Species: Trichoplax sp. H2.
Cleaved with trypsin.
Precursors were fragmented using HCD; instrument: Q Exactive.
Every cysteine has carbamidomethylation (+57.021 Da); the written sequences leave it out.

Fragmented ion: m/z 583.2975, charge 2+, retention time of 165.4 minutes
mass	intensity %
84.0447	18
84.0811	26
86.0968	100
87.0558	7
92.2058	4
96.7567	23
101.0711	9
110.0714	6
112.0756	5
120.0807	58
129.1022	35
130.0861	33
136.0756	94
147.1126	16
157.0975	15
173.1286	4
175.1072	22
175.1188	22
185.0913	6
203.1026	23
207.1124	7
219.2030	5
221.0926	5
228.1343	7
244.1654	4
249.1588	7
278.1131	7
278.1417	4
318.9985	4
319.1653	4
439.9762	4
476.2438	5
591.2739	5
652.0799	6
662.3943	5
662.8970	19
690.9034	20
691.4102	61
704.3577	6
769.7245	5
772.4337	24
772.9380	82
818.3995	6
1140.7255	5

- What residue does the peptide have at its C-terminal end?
  That is lysine (K).

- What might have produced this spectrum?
  FSLNLDTGNGK
ID confidence: very high

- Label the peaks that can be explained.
  m/z 84.08: imm(K-NH3)
m/z 86.10: imm(L/I)
m/z 87.06: imm(N)
m/z 120.08: imm(F)
m/z 129.10: y1-H2O
m/z 130.09: y1-NH3
m/z 147.11: y1
m/z 207.11: a2
m/z 476.24: y5
m/z 591.27: y6
m/z 704.36: y7
m/z 818.40: y8

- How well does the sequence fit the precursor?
  A theoretical m/z of 583.2960 puts the error at +2.5 ppm.